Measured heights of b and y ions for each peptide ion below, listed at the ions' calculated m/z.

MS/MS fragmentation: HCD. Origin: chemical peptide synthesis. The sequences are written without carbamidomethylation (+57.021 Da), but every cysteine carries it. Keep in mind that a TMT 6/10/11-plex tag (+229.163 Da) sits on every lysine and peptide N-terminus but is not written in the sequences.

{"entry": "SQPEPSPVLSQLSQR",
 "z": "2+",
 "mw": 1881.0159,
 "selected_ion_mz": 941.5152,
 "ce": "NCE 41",
 "productMz": [317.202,445.261,1211.674,671.356,175.119,1437.770,855.441,1027.589,718.384,831.468,390.210,1051.562,503.294,303.178,542.314,631.352,719.388,1114.621,1164.646,768.409,930.537,1340.717,514.298,952.494,1251.678,1379.737,1565.828],
 "y": [100,91,48,47,35,26,22,20,16,13,11,11,10,7,6,6,5,5,4,3,3,3,2,1,1,1,1],
 "assignment": ["b1","b2","y11","b4","y1","y13","b6","y9","y6","y7","y3","b8","y4","y2","b3","y5","y13++","y10","b9","b5","y8","y12","y9++","b7","b10","b11","y14"]}

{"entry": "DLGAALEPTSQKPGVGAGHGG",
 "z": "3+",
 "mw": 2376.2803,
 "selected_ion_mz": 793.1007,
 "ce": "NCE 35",
 "productMz": [657.377,270.120,345.197,586.340,899.504,770.461,708.342,515.303,327.141,455.200,458.281,835.480,398.178,739.899,1054.591,611.290,912.517,554.268,962.051,990.562,1026.080,533.304,1065.600,640.849,1097.604,1184.636,1280.691,1312.695,1478.791,133.061,597.333,1193.659],
 "y": [100,82,78,66,51,42,38,32,29,26,25,20,11,7,6,5,5,4,4,4,4,3,3,2,2,2,2,2,2,1,1,1],
 "assignment": ["b5","y3","b1","b4","b7","b6","y9","b3","y4","y6","b2","b12++","y5","y14++","b18++","y8","b14++","y7","b15++","b16++","b17++","y10++","y10","y12++","b9","b10","y12","b11","y14","y2","y11++","y11"]}

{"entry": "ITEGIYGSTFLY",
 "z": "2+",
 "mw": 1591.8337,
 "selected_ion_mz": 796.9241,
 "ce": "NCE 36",
 "productMz": [743.450,630.366,906.513,963.535,1050.567,1151.615,573.345,343.254,182.081,444.302,295.165,1298.683],
 "y": [100,39,26,20,11,10,9,8,6,5,4,3],
 "assignment": ["b5","b4","b6","b7","b8","b9","b3","b1","y1","b2","y2","b10"]}

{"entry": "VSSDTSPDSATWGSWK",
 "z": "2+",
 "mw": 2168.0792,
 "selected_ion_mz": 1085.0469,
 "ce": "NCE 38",
 "productMz": [618.330,376.276,329.239,706.409,562.355,416.271,806.409,719.377,649.387,892.488,1018.489,503.303,993.536,1151.605,1105.521,1176.558,1064.573,1277.606,1363.684,1450.716,1463.685,1551.764],
 "y": [100,86,75,46,42,33,30,26,25,19,19,15,10,10,5,5,4,4,4,1,1,1],
 "assignment": ["b4","y1","b1","y4","y2","b2","b6","b5","y3","y5","b8","b3","y6","y8","b9","b10","y7","b11","y10","y11","b12","y12"]}

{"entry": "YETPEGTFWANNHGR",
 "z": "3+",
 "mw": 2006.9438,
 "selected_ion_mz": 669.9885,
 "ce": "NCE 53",
 "productMz": [522.276,623.324,393.234,175.119,232.140,668.322,369.199,597.285,849.419,906.441,483.242,580.273,854.402,185.103,242.125,1007.488],
 "y": [100,60,56,21,21,17,13,10,9,7,6,6,5,3,1,1],
 "assignment": ["b2","b3","b1","y1","y2","y6","y3","y5","b5","b6","y4","y10++","y7","y3++","y4++","b7"]}

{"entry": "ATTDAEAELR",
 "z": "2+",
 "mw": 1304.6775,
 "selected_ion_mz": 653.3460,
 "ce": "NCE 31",
 "productMz": [688.362,618.330,175.119,288.203,1018.489,488.283,818.409,689.367,301.207,889.446,1005.485,1131.573,402.255,904.437,617.325,503.303,803.389,417.246],
 "y": [100,98,77,69,58,43,43,41,32,20,17,17,12,8,7,6,6,3],
 "assignment": ["y6","b4","y1","y2","b8","y4","b6","b5","b1","b7","y9","b9","b2","y8","y5","b3","y7","y3"]}